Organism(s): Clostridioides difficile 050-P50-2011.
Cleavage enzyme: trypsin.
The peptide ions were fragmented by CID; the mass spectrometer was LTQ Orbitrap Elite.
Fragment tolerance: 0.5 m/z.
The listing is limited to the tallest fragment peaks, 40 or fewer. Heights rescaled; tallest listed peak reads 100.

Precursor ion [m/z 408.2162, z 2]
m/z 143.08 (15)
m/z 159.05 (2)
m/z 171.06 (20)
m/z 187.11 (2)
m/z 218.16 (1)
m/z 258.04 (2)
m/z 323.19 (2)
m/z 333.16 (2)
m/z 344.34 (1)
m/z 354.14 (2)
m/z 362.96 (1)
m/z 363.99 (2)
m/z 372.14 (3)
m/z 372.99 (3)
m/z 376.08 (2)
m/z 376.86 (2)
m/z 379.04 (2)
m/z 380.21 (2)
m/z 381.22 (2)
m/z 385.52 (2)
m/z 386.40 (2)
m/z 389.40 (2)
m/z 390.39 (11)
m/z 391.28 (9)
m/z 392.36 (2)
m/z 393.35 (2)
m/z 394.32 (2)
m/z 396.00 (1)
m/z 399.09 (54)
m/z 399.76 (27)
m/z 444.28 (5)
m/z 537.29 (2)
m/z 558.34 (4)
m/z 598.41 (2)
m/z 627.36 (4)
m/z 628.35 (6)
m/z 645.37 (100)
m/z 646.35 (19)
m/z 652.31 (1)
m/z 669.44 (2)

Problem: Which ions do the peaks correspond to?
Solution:
| m/z | ion |
|---|---|
| 143.08 | a2 |
| 171.06 | b2 |
| 218.16 | y2 |
| 323.19 | y6²⁺ |
| 354.14 | b4-H2O |
| 372.14 | b4 |
| 399.09 | parent-H2O²⁺ |
| 444.28 | y4 |
| 558.34 | y5 |
| 627.36 | y6-H2O |
| 628.35 | y6-NH3 |
| 645.37 | y6 |
| 646.35 | y6 M+1 |

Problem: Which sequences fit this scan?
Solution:
  AVSNPEAK (secure)

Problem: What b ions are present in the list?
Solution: b2 and b4.

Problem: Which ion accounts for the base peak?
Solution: mz=645.37; ion=y6; description=the last 6 residues (SNPEAK), charge 1+